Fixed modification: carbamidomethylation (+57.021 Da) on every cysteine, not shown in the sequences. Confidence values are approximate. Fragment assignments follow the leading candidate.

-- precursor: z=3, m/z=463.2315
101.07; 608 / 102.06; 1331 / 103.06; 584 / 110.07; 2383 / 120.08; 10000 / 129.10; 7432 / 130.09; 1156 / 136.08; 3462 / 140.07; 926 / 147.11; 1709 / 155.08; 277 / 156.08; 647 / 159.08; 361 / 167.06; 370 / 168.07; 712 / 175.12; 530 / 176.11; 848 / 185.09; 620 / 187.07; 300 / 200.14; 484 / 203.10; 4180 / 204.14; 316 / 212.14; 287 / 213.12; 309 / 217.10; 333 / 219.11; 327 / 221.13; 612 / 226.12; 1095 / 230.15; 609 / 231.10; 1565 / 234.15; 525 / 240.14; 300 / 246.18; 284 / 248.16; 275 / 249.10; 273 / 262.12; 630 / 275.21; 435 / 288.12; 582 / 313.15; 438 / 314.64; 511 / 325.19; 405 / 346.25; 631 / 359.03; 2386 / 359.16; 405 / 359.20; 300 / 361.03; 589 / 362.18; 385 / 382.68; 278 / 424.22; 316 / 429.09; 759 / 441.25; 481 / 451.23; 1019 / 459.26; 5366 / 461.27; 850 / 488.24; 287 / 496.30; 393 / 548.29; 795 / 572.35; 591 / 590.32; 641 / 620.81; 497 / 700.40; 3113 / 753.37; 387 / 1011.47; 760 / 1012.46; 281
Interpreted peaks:
y1: 147.11
y2: 275.21
y3: 346.25
y4: 461.27
y5: 590.32
y6: 753.37
y8: 1011.47
y10++: 620.81
y1-H2O: 129.10
y1-NH3: 130.09
a2: 221.13
int TKE: 359.20
int TKEE: 488.24
Imm-E: 102.06
Imm-F: 120.08
Imm-Y: 136.08
Candidates, best first: {"FTKEEYEDAKK": 0.99}
Elemental formula: C62H94N14O22
Precursor error: +4.3 ppm
Matched intensity: 43%
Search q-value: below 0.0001
Order taken from the database: T2-K3

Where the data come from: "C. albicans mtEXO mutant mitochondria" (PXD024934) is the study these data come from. The sample originates from Candida albicans. Experimental condition: material: isolated mitochondria; extract: FASP trypsin digest. The protein sample was treated with trypsin for digestion. Setup: LTQ Orbitrap Elite, HCD.